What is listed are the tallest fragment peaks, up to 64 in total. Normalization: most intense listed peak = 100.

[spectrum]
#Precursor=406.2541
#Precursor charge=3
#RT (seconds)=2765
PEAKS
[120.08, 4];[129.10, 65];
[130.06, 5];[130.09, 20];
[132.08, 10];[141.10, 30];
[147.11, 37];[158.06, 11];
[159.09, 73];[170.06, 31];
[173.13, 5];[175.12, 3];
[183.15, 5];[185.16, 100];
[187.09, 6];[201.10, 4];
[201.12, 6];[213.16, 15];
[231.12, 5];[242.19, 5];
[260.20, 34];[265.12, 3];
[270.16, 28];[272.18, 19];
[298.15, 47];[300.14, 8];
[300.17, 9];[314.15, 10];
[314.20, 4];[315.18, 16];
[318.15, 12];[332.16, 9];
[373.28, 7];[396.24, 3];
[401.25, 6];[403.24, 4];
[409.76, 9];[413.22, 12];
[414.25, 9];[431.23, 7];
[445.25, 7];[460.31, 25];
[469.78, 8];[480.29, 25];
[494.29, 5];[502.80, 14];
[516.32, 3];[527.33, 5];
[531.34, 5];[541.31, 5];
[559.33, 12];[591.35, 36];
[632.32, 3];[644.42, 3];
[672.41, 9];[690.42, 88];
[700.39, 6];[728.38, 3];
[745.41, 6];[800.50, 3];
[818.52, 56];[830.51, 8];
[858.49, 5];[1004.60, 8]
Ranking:
#1 VIWKVMSILK 99%
Mods: none
Formula: C59H101N13O12S
Calculated monoisotopic mass: 1215.7413 Da
Explained intensity: 71%
Observed mass: 1215.740 Da
Residues the ladder does not order: V1-I2
Ion assignments:
m/z 129.10: y1-H2O
m/z 130.09: y1-NH3
m/z 147.11: y1
m/z 159.09: W immonium
m/z 173.13: internal SI-CO
m/z 185.16: a2
m/z 201.12: internal SI
m/z 213.16: b2
m/z 231.12: internal VM
m/z 242.19: y2-H2O
m/z 260.20: y2
m/z 272.18: internal IW-CO
m/z 300.14: internal VMS-H2O
m/z 300.17: internal IW
m/z 314.15: internal MSI-H2O
m/z 315.18: internal WK
m/z 318.15: internal VMS
m/z 332.16: internal MSI
m/z 373.28: y3
m/z 401.25: y7-NH3²⁺
m/z 409.76: y7²⁺
m/z 414.25: internal WKV
m/z 431.23: internal VMSI
m/z 445.25: internal MSIL
m/z 460.31: y4
m/z 494.29: y8-NH3²⁺
m/z 502.80: y8²⁺
m/z 527.33: b4
m/z 591.35: y5
m/z 672.41: y6-H2O
m/z 690.42: y6
m/z 800.50: y7-H2O
m/z 818.52: y7
m/z 1004.60: y8

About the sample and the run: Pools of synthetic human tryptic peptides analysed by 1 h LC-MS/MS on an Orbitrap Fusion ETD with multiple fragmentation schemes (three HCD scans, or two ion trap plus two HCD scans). Sample conditions: run type: standard. The spectra were recorded with HCD fragmentation. Source: synthetic peptides.